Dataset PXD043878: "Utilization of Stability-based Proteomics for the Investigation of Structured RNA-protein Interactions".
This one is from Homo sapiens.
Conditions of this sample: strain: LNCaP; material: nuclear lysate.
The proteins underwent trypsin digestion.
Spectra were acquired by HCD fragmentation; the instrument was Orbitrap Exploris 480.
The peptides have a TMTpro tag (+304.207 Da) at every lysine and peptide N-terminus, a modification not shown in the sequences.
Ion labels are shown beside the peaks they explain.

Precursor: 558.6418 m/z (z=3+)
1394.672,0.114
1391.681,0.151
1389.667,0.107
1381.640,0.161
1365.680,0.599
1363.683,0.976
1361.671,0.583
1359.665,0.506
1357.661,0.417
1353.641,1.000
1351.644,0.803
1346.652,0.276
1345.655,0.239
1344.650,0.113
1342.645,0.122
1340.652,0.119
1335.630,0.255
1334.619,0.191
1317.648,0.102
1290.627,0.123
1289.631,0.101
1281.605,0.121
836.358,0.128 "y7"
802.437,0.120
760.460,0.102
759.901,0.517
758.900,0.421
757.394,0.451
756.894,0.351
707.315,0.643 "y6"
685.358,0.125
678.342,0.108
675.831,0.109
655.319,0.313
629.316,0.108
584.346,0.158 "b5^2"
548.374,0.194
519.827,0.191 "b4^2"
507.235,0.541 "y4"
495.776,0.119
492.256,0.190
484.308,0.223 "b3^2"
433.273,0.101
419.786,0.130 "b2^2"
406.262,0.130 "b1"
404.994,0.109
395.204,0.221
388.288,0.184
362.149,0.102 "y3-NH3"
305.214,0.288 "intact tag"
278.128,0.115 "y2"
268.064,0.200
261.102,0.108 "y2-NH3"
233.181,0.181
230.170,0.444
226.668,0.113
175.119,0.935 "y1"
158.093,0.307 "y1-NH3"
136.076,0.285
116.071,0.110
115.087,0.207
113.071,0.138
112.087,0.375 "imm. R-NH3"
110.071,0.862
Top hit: TKEAEQTCR
Certainty: high, 99%
Alternatives: none
Modified residues: only the fixed ones; Formula: C57[13C]14H122N16[15N]4O23S; Calculated mass: 1672.9063 Da; Bonds covered: 7 of 8; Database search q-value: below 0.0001; Protein match: Nuclear mitotic apparatus protein 1 (NUMA1, Q14980)